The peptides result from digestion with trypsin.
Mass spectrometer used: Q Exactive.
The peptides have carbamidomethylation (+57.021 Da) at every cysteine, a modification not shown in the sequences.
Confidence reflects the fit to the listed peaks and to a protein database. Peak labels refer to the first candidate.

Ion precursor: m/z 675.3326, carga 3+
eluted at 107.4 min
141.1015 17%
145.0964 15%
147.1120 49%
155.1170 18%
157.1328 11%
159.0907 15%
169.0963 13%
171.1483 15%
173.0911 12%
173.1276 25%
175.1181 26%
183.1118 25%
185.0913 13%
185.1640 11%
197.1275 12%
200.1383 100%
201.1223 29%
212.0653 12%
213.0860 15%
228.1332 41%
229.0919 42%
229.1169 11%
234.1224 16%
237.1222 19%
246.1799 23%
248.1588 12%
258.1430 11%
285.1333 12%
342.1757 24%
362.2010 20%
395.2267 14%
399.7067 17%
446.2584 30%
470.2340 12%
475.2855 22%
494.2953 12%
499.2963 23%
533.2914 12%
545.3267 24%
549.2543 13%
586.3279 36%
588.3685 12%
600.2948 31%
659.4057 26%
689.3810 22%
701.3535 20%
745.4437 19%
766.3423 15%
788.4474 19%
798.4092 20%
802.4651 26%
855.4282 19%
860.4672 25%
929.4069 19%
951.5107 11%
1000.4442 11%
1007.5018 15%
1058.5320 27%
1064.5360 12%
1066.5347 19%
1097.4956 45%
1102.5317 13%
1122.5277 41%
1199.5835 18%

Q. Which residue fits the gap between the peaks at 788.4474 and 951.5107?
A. Here the gap is 163.0633, a match for tyrosine (Y) with its residue mass of 163.0633.

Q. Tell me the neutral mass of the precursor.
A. The value is 2022.976 Da, the product of (m/z − 1.00728) and 3.

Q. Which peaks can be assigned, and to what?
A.
  147.1120 y1
  173.0911 y3-NH3^2
  212.0653 b2-NH3
  229.0919 b2
  248.1588 y2
  342.1757 b3
  362.2010 y3
  470.2340 b4
  475.2855 y4
  588.3685 y5
  659.4057 y6
  788.4474 y7
  951.5107 y8
  1066.5347 y9

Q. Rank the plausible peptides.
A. NNIQMQTQDYEALLNTK, 99%

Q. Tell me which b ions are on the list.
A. b2, b3 and b4.

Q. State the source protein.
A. Keratin 18a, tandem duplicate 1 (LOC115585319, A0A671U6B7), residues 355 to 371.

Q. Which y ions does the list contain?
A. y1, y2, y3, y4, y5, y6, y7, y8 and y9.

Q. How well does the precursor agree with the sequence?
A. Using the theoretical m/z of 675.3300, one obtains an error of +3.9 ppm.